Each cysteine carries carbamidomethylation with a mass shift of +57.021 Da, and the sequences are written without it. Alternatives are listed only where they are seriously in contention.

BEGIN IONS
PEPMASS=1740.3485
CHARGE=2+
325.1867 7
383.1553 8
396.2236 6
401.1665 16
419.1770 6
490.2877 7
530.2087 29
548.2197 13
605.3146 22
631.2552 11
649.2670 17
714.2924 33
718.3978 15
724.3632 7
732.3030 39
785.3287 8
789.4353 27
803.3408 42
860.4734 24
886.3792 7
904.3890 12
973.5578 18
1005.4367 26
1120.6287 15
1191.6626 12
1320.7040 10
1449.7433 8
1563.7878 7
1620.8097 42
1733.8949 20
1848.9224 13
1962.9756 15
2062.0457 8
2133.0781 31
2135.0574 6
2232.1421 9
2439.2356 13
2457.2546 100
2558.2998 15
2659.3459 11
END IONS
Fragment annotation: 490.2877 (y4); 605.3146 (y5 +D); 718.3978 (y6 +I); 789.4353 (y7 +A); 860.4734 (y8 +A); 973.5578 (y9 +L); 1120.6287 (y10 +F); 1191.6626 (y11 +A); 1320.7040 (y12 +E); 1449.7433 (y13 +E); 1563.7878 (y14 +N); 1620.8097 (y15 +G); 1733.8949 (y16 +I); 1848.9224 (y17 +D); 1962.9756 (y18 +N); 2062.0457 (y19 +V); 2133.0781 (y20 +A); 2232.1421 (y21 +V); 2457.2546 (y23 +PQ); 2558.2998 (y24 +T); 2659.3459 (y25 +T); 419.1770 (b4); 548.2197 (b5 +E); 649.2670 (b6 +T); 2439.2356 (y23-H2O); 401.1665 (b4-H2O); 530.2087 (b5-H2O); 631.2552 (b6-H2O); 732.3030 (b7-H2O); 803.3408 (b8-H2O); 904.3890 (b9-H2O); 1005.4367 (b10-H2O); 325.1867 (internal PQV); 396.2236 (internal PQVA)
Sequences that fit:
- [+42.0106]-TSSTETTATTPQVAVNDIGNEEAFLAAIDETIK [0.99]
Modifications: acetylation on the N-terminus; Formula: C148H239N37O59; Calculated mass: 3478.6839 Da; Mass error: -0.4 ppm; Intensity explained: 91%; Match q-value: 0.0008; From protein: S1 motif domain-containing protein (SRIMR7_31195, A0ABY3Z946); Residues: 2-34; Observed mass: 3478.682 Da; Residues whose order the peaks leave open: T1-T4, T7-A8, P11-Q12, E30-K33

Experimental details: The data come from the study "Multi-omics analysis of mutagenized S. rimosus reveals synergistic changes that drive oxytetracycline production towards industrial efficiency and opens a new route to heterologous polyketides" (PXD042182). Sampled organism(s): Streptomyces rimosus subsp. rimosus. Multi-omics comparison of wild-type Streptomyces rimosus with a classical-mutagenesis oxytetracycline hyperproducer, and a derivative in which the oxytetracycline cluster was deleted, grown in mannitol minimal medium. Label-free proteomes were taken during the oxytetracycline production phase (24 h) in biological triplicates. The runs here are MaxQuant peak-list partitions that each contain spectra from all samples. The sample was digested using trypsin. Source instrument: Q Exactive HF. Multiply charged fragments may be listed at their singly charged m/z, since the data were charge-deconvoluted.